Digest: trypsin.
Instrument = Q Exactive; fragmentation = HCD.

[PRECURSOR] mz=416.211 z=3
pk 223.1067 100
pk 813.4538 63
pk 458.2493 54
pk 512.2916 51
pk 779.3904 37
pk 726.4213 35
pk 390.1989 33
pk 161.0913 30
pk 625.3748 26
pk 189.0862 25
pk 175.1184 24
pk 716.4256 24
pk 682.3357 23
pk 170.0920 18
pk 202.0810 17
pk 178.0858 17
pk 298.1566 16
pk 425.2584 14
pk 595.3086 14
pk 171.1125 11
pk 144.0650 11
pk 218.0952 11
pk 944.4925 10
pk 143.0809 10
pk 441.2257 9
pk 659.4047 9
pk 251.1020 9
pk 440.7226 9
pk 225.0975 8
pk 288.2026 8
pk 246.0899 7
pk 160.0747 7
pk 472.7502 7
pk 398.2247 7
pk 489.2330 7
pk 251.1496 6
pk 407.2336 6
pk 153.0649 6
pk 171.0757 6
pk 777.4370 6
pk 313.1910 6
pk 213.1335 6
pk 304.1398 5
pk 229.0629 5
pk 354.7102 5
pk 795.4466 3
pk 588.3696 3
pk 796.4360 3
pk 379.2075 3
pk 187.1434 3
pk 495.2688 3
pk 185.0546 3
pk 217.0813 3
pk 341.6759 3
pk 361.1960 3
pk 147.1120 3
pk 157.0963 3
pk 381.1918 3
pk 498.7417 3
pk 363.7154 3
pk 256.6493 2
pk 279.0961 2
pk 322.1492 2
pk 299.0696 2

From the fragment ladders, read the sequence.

The neutral mass is 1245.611 Da for the 3+ precursor at m/z 416.211.

The y-ion series, read from the C-terminus, with a start of 19.018 (water plus a proton):
y1 175.1184: +156.1006 = R
y2 288.2026: +113.0842 = L/I
y3 425.2584: +137.0558 = H
y4 512.2916: +87.0332 = S
y5 625.3748: +113.0832 = L/I
y6 726.4213: +101.0465 = T
y7 813.4538: +87.0325 = S
y8 944.4925: +131.0387 = M
Going from the last y ion to the whole peptide (MH+): 302.13 = an unassigned stretch

What the steps support is [302.13 Da]MSTLSHLR; they leave the rest open. L = Leu or Ile.

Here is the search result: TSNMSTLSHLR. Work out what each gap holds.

302.13 Da is TSN, whose residues add up to 302.123.
The peptide's calculated mass is 1245.614 Da.

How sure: 99%
Peaks accounted for: 161.0913 [a2], 171.0757 [b2-H2O], 175.1184 [y1], 189.0862 [b2], 213.1335 [y3++], 256.6493 [y4++], 288.2026 [y2], 313.1910 [y5++], 354.7102 [y6-H2O++], 363.7154 [y6++], 398.2247 [y7-H2O++], 407.2336 [y7++], 425.2584 [y3], 472.7502 [y8++], 495.2688 [y4-NH3], 512.2916 [y4], 625.3748 [y5], 726.4213 [y6], 795.4466 [y7-H2O], 813.4538 [y7], 944.4925 [y8]